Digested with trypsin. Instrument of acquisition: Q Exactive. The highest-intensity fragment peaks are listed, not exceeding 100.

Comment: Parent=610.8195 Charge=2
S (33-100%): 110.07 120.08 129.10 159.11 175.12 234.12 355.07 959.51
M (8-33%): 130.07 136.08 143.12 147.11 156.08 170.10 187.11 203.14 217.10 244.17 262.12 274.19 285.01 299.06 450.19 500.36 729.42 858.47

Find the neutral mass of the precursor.
Result 1219.624 Da; calc: (m/z − 1.00728) × 2.

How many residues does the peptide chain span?
10 residues long.

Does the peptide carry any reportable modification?
No reportable modification.

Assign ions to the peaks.
y1: 175.12
y2: 274.19
y4: 500.36
y6: 729.42
y7: 858.47
y8: 959.51
b2: 262.12
a2: 234.12
immonium F: 120.08

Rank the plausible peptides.
- NFTENDLLVR 0.99